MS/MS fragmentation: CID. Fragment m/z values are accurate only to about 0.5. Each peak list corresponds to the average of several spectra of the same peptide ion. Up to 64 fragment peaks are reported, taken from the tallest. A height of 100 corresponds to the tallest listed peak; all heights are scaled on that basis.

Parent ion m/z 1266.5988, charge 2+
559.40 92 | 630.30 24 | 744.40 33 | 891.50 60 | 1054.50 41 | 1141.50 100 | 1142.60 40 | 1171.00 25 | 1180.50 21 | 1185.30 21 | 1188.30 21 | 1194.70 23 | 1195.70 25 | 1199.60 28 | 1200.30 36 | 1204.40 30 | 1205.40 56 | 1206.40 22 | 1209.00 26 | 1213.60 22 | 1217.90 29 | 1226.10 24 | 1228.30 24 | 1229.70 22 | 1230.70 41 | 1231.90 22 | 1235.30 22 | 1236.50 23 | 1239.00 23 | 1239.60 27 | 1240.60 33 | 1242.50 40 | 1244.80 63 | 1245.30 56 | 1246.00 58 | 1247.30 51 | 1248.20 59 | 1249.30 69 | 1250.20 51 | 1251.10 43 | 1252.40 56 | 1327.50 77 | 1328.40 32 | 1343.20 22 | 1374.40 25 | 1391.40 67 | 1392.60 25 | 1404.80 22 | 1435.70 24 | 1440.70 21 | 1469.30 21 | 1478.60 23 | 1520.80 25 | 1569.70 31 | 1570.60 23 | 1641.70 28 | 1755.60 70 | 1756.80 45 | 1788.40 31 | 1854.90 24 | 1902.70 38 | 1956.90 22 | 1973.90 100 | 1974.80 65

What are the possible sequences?
1. MVAVNYVGEELWSYFNAPWEK (confidence 99%)

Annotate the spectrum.
559.40 y4, 630.30 y5, 744.40 y6, 891.50 y7, 1054.50 y8, 1141.50 y9, 1142.60 y9 13C, 1205.40 b11, 1206.40 b11 13C, 1327.50 y10, 1328.40 y10 13C, 1391.40 b12, 1392.60 b12 13C, 1440.70 y11, 1478.60 b13, 1569.70 y12, 1570.60 y12 13C, 1641.70 b14, 1755.60 y14, 1854.90 y15, 1902.70 b16, 1956.90 b17-NH3, 1973.90 b17, 1974.80 b17 13C

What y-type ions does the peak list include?
y4, y5, y6, y7, y8, y9, y10, y11, y12, y14 and y15.

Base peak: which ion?
The signal at m/z 1141.50 corresponds to y9, namely the last 9 residues (SYFNAPWEK), charge 1+.

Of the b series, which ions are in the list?
b11, b12, b13, b14, b16 and b17.